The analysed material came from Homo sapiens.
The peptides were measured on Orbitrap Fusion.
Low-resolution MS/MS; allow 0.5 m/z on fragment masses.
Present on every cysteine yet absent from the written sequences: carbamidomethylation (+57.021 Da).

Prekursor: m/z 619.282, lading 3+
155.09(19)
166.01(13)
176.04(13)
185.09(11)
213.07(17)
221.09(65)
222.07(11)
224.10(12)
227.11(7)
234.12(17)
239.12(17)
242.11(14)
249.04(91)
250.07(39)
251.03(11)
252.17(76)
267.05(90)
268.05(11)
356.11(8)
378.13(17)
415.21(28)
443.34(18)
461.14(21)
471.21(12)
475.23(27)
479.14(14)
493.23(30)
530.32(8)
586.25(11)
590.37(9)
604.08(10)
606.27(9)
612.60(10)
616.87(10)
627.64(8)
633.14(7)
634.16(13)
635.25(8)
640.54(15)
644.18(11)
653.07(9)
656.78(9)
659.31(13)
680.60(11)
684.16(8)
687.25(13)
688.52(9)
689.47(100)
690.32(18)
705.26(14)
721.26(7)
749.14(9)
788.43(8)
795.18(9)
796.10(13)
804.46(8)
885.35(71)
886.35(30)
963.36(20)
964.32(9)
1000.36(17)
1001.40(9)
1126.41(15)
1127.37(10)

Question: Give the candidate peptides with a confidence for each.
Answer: EHPDPGSK[Label:13C(6)15N(2)]DPEEDYPK[Label:13C(6)15N(2)] 99%

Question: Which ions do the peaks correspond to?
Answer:
m/z 155.09: y1 +K[Label:13C(6)15N(2)]
m/z 252.17: y2 +P
m/z 415.21: y3 +Y
m/z 530.32: y4 +D
m/z 659.31: y5 +E
m/z 788.43: y6 +E
m/z 885.35: y7 +P
m/z 443.34: y7++
m/z 1000.36: y8 +D
m/z 689.47: y12++
m/z 795.18: y14++ +PD
m/z 267.05: b2 +EH
m/z 479.14: b4 +PD
m/z 633.14: b6 +PG
m/z 721.26: b13++
m/z 234.12: y2-H2O
m/z 249.04: b2-H2O
m/z 461.14: b4-H2O
m/z 590.37: b11-H2O++
m/z 239.12: a2
m/z 886.35: y7 13C
m/z 1001.40: y8 13C

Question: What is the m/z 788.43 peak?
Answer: At m/z 788.43 the ion is y6, which denotes the last 6 residues (EEDYPK), charge 1+.

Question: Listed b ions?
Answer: b2, b4, b6 and b13.

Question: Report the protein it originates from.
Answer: Set1/Ash2 histone methyltransferase complex subunit ASH2 (ASH2L, Q9UBL3), residues 238 to 253.

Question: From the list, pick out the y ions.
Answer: y1, y2, y3, y4, y5, y6, y7, y8, y12 and y14.